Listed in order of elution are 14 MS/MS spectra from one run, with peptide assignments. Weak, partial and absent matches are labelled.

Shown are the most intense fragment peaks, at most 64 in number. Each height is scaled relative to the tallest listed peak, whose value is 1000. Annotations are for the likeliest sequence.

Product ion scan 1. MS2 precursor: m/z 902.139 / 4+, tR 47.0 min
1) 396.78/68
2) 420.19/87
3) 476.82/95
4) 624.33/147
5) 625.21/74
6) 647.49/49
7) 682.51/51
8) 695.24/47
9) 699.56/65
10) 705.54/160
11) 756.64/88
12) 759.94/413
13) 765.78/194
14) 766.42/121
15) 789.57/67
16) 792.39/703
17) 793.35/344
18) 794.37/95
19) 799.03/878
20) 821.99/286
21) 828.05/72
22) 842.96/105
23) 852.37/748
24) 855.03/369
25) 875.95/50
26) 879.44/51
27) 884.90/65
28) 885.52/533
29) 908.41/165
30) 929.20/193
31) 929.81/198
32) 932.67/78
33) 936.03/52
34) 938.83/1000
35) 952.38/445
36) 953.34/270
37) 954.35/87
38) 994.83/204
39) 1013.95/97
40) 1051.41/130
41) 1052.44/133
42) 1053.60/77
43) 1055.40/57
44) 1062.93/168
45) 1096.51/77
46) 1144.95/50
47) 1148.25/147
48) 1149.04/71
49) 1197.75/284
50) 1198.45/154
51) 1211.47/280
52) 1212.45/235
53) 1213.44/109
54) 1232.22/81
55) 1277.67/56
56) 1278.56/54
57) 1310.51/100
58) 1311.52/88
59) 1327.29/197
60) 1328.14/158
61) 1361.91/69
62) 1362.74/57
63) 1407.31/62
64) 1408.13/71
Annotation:
420.19: y4
624.33: y6
695.24: y7
792.39: y8
396.78: y8++
952.38: y9
476.82: y9++
1051.41: y10
1211.47: y11
1310.51: y12
828.05: b12++
936.03: b14++
1148.25: b18++
765.78: b18+++
1197.75: b19++
799.03: b19+++
1277.67: b20++
852.37: b20+++
1327.29: b21++
1407.31: b22++
938.83: b22+++
1096.51: b8-H2O
625.21: y6 13C
793.35: y8 13C
953.34: y9 13C
1212.45: y11 13C
1311.52: y12 13C
Candidate: [TMT6plex]-DRPC[Carbamidomethyl]QNGGQC[Carbamidomethyl]HDSESSSYVC[Carbamidomethyl]VC[Carbamidomethyl]PAGFTGSR isolated at M+1 (85%)
Organism: Homo sapiens | Stretches of unproven order: D1-D12, S13-E14, S15-Y18, G25-F26, T27-R30

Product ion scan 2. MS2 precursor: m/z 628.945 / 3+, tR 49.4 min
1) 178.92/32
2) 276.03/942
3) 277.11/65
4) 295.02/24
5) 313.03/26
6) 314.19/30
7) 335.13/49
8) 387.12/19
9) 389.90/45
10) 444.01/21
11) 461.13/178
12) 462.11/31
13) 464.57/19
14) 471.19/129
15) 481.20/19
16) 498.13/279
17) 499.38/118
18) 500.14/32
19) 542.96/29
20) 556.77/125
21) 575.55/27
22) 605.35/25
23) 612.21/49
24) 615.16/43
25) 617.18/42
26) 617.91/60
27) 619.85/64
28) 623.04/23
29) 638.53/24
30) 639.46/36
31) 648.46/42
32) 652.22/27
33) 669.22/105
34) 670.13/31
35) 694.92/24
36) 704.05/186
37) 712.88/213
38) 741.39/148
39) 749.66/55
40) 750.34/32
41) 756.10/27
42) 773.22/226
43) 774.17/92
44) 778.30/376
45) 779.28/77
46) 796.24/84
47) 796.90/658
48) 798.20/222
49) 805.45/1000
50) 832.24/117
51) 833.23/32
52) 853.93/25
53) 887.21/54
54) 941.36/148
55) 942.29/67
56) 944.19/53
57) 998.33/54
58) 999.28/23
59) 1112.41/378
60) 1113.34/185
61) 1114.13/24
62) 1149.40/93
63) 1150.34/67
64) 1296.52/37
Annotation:
178.92: y1
276.03: y2
773.22: y7
887.21: y8
944.19: y9
615.16: b4
778.30: b5
941.36: b6
471.19: b6++
998.33: b7
1112.41: b8
556.77: b8++
605.35: b9++
1296.52: b10
712.88: b11++
741.39: b12++
805.45: b13++
853.93: b14++
796.24: b13-H2O++
750.34: a5
461.13: y4 or b2
774.17: y7 13C
779.28: b5 13C
942.29: b6 13C
999.28: b7 13C
1113.34: b8 13C
Candidate: [TMT6plex]-C[Carbamidomethyl]APGYYGNPSQGQPC[Carbamidomethyl] (99%)
Organism: Homo sapiens | Termini: one end was not made by the enzyme | Stretches of unproven order: C1-G4

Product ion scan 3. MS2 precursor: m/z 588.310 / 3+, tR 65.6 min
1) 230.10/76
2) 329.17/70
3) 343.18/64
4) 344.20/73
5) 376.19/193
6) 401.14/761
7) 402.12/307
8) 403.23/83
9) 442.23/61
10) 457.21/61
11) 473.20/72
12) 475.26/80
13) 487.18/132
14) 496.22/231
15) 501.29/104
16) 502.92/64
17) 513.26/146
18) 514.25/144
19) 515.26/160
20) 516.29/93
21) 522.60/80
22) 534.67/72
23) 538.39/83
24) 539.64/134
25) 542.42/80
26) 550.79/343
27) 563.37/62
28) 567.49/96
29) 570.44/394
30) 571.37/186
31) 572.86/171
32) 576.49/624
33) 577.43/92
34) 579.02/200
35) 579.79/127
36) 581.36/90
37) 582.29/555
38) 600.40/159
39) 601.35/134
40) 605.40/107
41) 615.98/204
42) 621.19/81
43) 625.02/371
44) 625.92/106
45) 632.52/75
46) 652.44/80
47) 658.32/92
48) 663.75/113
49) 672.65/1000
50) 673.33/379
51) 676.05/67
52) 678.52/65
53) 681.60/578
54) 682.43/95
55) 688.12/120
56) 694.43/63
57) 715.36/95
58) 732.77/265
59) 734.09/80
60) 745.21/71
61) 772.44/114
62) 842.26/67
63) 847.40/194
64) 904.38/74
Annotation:
401.14: y3
514.25: y4
715.36: y6
772.44: y7
538.39: y10++
600.40: b4
581.36: b10++
625.02: b11++
681.60: b12++
515.26: b9-H2O++
615.98: b11-H2O++
496.22: y4-H2O or b8++
Candidate: [TMT6plex]-GSLISTDSGNSLPER isolated at M+1 (40%)

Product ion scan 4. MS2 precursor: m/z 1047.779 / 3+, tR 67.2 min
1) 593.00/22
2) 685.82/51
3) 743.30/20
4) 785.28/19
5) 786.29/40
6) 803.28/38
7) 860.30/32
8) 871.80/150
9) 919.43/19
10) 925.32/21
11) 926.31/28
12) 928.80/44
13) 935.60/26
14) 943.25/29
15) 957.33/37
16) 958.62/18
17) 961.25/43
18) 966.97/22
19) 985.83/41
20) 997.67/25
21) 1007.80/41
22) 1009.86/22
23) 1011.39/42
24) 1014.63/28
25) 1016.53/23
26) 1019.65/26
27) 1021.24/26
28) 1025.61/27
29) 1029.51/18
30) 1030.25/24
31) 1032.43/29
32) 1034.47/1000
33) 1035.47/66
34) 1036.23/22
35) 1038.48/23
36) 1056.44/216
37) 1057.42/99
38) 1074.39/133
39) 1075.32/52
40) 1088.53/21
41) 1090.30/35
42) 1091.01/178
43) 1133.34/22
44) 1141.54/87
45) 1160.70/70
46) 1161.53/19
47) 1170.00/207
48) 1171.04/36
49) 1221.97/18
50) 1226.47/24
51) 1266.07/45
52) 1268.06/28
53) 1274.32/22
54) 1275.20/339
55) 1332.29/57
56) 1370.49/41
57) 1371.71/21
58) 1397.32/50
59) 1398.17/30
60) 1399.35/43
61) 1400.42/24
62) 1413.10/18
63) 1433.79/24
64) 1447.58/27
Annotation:
1370.49: y9
871.80: y12++
928.80: y13++
957.33: y14++
1034.47: y16++
1091.01: y17++
1141.54: y18++
1170.00: y19++
1226.47: y20++
1275.20: y21++
1447.58: y24++
593.00: b5
803.28: b7
860.30: b8
961.25: b9
1074.39: b10
943.25: b9-H2O
1056.44: b10-H2O
1057.42: b10-H2O 13C
1075.32: b10 13C
Candidate: SC[Carbamidomethyl]AC[Carbamidomethyl]NPLGTIPGGNPC[Carbamidomethyl]DSETGHC[Carbamidomethyl]YC[Carbamidomethyl]K[TMT6plex] (99%)
Organism: Homo sapiens | Stretches of unproven order: S1-C2, A3-N5, P11-G12, P15-D17, S18-K26

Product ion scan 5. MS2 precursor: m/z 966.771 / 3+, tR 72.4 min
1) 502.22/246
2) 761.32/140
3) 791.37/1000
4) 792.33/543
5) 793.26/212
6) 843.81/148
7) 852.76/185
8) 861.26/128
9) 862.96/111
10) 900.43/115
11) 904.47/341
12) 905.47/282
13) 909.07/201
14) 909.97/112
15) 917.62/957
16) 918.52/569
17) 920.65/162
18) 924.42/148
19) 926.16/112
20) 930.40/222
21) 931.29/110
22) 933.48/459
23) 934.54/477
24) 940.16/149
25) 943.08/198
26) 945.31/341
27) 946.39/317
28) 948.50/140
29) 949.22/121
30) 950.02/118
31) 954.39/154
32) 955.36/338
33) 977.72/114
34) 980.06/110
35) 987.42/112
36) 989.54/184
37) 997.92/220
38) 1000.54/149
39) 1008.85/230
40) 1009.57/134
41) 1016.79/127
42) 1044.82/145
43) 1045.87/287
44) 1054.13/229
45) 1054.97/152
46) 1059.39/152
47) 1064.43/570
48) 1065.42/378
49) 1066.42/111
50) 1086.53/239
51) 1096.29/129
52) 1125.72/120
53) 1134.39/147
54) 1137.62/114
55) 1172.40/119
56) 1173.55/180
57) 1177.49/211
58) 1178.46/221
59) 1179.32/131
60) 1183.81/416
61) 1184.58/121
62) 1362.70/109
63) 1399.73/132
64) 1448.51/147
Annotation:
791.37: y7
904.47: y8
1064.43: y9
1177.49: y10
862.96: y15++
920.65: y16++
502.22: b3
945.31: b7
1059.39: b8
861.26: b14++
917.62: b15++
997.92: b16++
1362.70: b23++
792.33: y7 13C
1065.42: y9 13C
Candidate: [TMT6plex]-GTNPC[Carbamidomethyl]SVNN[Deamidated]GDC[Carbamidomethyl]SQLC[Carbamidomethyl]LPTSETTR (60%) or [TMT6plex]-GTNPC[Carbamidomethyl]SVNNGDC[Carbamidomethyl]SQLC[Carbamidomethyl]LPTSETTR isolated at M+1 (15%) or [TMT6plex]-GTNPC[Carbamidomethyl]SVNNGDC[Carbamidomethyl]SQ[Deamidated]LC[Carbamidomethyl]LPTSETTR (10%)
Organism: Homo sapiens

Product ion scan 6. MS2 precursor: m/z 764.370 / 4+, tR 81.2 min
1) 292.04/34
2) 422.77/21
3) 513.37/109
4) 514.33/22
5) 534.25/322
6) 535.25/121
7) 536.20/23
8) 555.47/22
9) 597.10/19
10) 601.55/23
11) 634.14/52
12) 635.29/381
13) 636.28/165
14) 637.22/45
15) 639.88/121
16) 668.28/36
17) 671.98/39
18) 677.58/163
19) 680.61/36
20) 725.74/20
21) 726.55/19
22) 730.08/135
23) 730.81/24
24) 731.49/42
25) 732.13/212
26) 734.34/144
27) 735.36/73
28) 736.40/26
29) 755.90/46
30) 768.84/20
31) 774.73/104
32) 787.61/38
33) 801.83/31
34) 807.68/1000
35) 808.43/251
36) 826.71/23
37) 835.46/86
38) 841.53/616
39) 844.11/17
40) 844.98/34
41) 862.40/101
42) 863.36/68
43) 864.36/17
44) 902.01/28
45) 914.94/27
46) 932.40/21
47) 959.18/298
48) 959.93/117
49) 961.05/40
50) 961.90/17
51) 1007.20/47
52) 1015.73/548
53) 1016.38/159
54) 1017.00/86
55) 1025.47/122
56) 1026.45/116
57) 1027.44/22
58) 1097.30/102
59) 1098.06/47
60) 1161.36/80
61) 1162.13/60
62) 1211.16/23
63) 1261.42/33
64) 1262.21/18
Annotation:
534.25: y4
635.29: y5
734.34: y6
862.40: y7
1025.47: y8
513.37: y8++
959.18: b15++
1015.73: b16++
1097.30: b17++
1161.36: b18++
835.46: b13-H2O++
535.25: y4 13C
636.28: y5 13C
735.36: y6 13C
863.36: y7 13C
Candidate: [TMT6plex]-QATAHC[Carbamidomethyl]PN[Deamidated]SYVNNNDIYQVTPVYR (30%) or [TMT6plex]-QATAHC[Carbamidomethyl]PNSYVN[Deamidated]NNDIYQVTPVYR (25%) or [TMT6plex]-QATAHC[Carbamidomethyl]PNSYVNNN[Deamidated]DIYQVTPVYR (15%) or [TMT6plex]-QATAHC[Carbamidomethyl]PNSYVNN[Deamidated]NDIYQVTPVYR (15%)

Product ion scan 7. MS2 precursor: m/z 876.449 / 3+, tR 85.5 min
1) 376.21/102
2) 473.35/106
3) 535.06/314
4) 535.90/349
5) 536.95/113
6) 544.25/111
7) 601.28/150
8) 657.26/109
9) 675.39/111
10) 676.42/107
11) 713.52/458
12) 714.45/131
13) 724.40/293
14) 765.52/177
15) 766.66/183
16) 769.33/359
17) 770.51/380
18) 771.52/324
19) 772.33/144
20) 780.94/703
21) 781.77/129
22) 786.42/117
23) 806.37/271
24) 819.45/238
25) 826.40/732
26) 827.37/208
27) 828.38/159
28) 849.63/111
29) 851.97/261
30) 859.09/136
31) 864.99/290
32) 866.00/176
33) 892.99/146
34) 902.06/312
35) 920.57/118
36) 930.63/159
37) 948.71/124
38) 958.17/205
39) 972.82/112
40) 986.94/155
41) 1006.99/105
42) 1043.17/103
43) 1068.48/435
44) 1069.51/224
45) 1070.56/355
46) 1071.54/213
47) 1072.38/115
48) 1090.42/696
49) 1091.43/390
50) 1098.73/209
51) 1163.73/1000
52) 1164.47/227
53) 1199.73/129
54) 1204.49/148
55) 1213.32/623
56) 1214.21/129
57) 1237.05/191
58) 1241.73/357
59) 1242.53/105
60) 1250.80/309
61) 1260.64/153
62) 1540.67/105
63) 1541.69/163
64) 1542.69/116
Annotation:
376.21: y1
948.71: y6
1199.73: y8
657.26: y9++
713.52: y10++
1540.67: y11
473.35: b2
601.28: b3
544.25: b7++
920.57: b13++
1070.56: b7-NH3
1071.54: b7-NH3 13C
Candidate: [TMT6plex]-ENQQ[Deamidated]HYGDLLNHC[Carbamidomethyl]AVLEK[TMT6plex] (30%) or [TMT6plex]-ENQQHYGDLLN[Deamidated]HC[Carbamidomethyl]AVLEK[TMT6plex] (30%) or [TMT6plex]-ENQQHYGDLLNHC[Carbamidomethyl]AVLEK[TMT6plex] isolated at M+1 (20%) or [TMT6plex]-ENQ[Deamidated]QHYGDLLNHC[Carbamidomethyl]AVLEK[TMT6plex] (5%)
Organism: Homo sapiens

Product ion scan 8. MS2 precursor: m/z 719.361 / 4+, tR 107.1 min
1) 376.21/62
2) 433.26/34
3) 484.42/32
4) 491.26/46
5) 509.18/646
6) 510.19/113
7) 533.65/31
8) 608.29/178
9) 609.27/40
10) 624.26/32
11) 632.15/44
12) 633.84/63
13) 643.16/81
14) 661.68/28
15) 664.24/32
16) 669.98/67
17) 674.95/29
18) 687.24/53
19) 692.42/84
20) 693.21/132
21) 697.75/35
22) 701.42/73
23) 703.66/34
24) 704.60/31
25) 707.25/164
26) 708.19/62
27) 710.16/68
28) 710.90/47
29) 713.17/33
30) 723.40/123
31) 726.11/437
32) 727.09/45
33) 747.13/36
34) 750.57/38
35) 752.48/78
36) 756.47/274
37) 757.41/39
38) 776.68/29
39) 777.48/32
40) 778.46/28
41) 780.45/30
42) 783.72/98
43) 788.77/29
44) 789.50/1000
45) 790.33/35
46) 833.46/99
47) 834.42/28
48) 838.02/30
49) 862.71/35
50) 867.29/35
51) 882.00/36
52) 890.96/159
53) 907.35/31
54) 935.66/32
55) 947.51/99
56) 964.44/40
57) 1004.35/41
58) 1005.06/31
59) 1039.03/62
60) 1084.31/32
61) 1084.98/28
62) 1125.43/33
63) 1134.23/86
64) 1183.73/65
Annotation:
509.18: y5
608.29: y6
707.25: y7
867.29: y8
726.11: b12++
833.46: b14++
890.96: b15++
947.51: b16++
1134.23: b19++
1183.73: b20++
510.19: y5 13C
609.27: y6 13C
708.19: y7 13C
Candidate: [TMT6plex]-IEPSSSHVAEGQTLDLNC[Carbamidomethyl]VVPGQAH (99%)
Organism: Homo sapiens | Termini: one end was not made by the enzyme | Stretches of unproven order: I1-Q12, T13-L14, P21-H25

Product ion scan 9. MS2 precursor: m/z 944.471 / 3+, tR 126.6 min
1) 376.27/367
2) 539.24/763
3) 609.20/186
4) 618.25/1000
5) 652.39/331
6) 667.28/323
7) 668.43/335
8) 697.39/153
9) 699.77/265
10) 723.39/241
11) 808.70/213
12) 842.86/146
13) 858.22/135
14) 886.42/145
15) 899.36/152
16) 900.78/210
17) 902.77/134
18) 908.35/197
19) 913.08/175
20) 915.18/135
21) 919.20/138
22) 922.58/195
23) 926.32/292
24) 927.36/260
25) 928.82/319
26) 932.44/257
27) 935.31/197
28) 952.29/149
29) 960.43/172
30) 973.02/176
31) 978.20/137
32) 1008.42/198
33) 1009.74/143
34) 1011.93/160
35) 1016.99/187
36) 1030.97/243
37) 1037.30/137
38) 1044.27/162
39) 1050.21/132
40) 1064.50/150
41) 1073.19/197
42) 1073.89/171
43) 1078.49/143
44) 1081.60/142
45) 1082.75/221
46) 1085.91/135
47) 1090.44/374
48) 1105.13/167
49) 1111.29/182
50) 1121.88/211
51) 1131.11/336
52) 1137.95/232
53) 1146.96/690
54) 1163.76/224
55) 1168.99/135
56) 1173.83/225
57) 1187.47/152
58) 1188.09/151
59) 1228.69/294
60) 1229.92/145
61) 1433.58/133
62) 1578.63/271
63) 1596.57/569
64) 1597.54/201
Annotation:
376.27: y1
539.24: y2
652.39: y3
723.39: y4
618.25: y9++
699.77: y10++
1008.42: y15++
1131.11: y18++
1188.09: y19++
667.28: b12++
1433.58: b13
1596.57: b14
1090.44: b20++
1146.96: b21++
1228.69: b22++
1578.63: b14-H2O
1081.60: b20-H2O++
1137.95: b21-H2O++
1597.54: b14 13C
Candidate: NTEILTGSWSDQTYPEGTQAIYK[TMT6plex] (99%)
Organism: Homo sapiens | Stretches of unproven order: N1-I4, T6-S8, W9-Q12, P15-Q19

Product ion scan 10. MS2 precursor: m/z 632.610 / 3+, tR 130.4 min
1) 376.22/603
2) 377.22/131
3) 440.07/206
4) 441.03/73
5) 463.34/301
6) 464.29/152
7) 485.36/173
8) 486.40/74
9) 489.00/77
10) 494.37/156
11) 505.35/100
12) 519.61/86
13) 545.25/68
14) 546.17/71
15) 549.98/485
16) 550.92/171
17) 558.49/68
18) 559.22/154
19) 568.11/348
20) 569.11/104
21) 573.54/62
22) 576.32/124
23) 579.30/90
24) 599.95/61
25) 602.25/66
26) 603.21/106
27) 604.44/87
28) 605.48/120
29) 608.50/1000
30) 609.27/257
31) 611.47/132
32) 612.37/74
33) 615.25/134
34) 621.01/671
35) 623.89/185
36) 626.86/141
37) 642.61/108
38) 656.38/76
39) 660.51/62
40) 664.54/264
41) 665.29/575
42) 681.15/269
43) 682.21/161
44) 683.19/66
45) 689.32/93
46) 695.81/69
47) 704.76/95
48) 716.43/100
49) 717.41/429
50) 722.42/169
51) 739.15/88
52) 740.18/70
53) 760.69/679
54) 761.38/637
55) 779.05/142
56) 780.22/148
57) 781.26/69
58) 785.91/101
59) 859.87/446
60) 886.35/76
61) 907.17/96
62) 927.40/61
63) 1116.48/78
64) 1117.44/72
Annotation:
440.07: y3
568.11: y4
681.15: y5
780.22: y6
579.30: b3
739.15: b4
886.35: b5
494.37: b6++
1116.48: b7
608.50: b8++
665.29: b9++
785.91: b11++
859.87: b12++
485.36: b6-H2O++
549.98: b7-H2O++ or y4-H2O
626.86: prec-H2O+++
441.03: y3 13C
569.11: y4 13C
781.26: y6 13C
Candidate: [TMT6plex]-EGYC[Carbamidomethyl]FTEVLQNM[Oxidation]C[Carbamidomethyl] (90%)
Organism: Homo sapiens | Termini: one end was not made by the enzyme | Stretches of unproven order: E1-Y3

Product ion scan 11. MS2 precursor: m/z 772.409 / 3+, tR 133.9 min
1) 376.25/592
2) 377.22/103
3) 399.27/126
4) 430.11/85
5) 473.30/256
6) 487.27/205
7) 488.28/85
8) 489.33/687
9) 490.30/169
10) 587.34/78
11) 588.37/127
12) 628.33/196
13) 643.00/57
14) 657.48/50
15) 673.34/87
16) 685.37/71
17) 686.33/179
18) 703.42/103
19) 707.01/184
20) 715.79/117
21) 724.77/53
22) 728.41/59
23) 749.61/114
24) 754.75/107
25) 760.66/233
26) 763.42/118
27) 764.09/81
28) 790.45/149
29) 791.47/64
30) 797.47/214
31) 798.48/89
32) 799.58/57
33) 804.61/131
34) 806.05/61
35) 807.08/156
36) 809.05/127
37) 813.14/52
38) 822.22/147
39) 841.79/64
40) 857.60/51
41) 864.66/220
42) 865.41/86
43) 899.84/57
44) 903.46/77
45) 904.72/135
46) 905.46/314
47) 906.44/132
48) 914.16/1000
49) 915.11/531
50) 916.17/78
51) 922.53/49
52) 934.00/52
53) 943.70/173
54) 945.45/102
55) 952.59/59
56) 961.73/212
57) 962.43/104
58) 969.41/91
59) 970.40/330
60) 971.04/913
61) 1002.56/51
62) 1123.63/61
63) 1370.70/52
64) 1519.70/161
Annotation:
376.25: y1
489.33: y2
588.37: y3
703.42: y4
790.45: y5
903.46: y6
1002.56: y7
657.48: b12++
707.01: b13++
763.42: b14++
807.08: b15++
864.66: b16++
914.16: b17++
970.40: b18++
685.37: y4-H2O
686.33: y4-NH3
865.41: b8-H2O
961.73: b18-H2O++
377.22: y1 13C
490.30: y2 13C
791.47: y5 13C
Candidate: DNPHFQSGETSIVISDVLK[TMT6plex] (90%)
Organism: Homo sapiens | Stretches of unproven order: D1-I12

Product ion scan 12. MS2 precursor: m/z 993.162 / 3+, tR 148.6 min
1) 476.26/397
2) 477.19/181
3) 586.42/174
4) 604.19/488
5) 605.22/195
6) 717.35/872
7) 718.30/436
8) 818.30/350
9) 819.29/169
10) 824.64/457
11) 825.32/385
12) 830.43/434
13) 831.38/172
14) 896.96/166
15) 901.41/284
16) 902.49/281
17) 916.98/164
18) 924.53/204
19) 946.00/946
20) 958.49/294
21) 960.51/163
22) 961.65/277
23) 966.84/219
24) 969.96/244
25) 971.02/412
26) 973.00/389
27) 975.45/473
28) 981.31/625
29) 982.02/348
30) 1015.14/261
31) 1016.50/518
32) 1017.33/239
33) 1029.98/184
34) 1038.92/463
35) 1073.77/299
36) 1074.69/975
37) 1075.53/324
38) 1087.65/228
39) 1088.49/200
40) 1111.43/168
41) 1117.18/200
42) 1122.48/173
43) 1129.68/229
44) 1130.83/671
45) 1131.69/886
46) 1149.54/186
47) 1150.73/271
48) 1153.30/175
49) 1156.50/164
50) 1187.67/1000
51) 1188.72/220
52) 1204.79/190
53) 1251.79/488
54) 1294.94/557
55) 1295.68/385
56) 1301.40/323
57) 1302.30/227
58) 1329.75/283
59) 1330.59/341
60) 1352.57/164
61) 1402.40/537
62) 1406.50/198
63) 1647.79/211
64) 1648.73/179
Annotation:
476.26: y4
604.19: y5
717.35: y6
830.43: y7
901.41: y8
1016.50: y9
1087.65: y10
1329.75: y12
818.30: b5
1406.50: b10
824.64: b12++
946.00: b14++
981.31: b15++
1038.92: b16++
1074.69: b17++
1130.83: b18++
1187.67: b19++
1251.79: b20++
1294.94: b21++
1352.57: b22++
1402.40: b23++
1029.98: b16-H2O++
960.51: a7
605.22: y5 13C
718.30: y6 13C
819.29: b5 13C
831.38: y7 13C
1017.33: y9 13C
1088.49: y10 13C
Candidate: [TMT6plex]-LQM[Oxidation]EAGLC[Carbamidomethyl]EEQ[Deamidated]LNQADALLQSDVR (25%) or [TMT6plex]-LQ[Deamidated]M[Oxidation]EAGLC[Carbamidomethyl]EEQLNQADALLQSDVR (25%) or [TMT6plex]-LQM[Oxidation]EAGLC[Carbamidomethyl]EEQLNQ[Deamidated]ADALLQSDVR (20%) or [TMT6plex]-LQM[Oxidation]EAGLC[Carbamidomethyl]EEQLN[Deamidated]QADALLQSDVR (15%)
Organism: Homo sapiens

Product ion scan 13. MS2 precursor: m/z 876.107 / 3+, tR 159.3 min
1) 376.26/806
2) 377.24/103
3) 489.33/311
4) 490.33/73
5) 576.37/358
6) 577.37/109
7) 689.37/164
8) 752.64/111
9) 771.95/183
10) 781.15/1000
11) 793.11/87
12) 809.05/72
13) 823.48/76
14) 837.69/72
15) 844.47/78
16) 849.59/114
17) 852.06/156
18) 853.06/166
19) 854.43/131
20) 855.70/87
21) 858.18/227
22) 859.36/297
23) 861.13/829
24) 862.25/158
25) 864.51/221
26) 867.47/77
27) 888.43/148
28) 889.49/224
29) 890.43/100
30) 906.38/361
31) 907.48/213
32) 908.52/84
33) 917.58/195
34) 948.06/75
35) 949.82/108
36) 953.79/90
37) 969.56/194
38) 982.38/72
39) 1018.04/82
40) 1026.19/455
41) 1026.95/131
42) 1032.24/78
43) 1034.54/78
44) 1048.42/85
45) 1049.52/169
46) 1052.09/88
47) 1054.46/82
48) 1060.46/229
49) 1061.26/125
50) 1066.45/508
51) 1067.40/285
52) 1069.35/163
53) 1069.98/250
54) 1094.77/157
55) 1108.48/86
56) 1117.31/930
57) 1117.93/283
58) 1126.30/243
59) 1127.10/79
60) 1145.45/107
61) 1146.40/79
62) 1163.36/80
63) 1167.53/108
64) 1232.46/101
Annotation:
376.26: y1
489.33: y2
576.37: y3
1034.54: y7
781.15: y13++
861.13: y14++
917.58: y15++
906.38: b8
1066.45: b9
969.56: b18++
1026.19: b19++
1069.98: b20++
1126.30: b21++
852.06: y14-H2O++
888.43: b8-H2O
1048.42: b9-H2O
1060.46: b20-H2O++
1117.31: b21-H2O++
689.37: y4 or y11++
377.24: y1 13C
490.33: y2 13C
577.37: y3 13C
907.48: b8 13C
1067.40: b9 13C
Candidate: ETTFNSLLC[Carbamidomethyl]PSGGEVSEELSLK[TMT6plex] (90%)
Organism: Homo sapiens | Stretches of unproven order: E1-L7, P10-V15, S16-E18

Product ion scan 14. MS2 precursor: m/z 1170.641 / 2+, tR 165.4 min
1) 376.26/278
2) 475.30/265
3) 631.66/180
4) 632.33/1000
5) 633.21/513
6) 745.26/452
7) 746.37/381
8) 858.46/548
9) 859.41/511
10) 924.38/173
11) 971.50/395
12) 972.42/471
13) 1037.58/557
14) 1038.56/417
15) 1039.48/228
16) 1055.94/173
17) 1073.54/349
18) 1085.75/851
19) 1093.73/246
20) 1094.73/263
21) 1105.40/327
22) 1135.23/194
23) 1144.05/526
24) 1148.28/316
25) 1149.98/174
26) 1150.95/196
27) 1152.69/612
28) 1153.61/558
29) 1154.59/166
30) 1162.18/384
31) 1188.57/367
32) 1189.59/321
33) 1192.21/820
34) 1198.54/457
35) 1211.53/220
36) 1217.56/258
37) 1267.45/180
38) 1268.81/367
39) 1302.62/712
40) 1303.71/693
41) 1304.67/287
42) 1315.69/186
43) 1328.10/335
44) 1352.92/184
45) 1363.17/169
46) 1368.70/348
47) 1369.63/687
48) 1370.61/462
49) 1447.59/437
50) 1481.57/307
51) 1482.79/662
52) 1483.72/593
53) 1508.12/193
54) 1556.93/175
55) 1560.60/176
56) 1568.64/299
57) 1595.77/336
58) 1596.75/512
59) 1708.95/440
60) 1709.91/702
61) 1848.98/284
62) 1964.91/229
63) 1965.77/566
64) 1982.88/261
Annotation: no assignments
Candidate: unknown

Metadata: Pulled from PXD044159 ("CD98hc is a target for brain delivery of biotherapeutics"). The sample derives from Homo sapiens. The peptides result from digestion with trypsin. The mass spectrometer used was Orbitrap Fusion, with CID as the fragmentation method. Fragment tolerance: 0.5 m/z.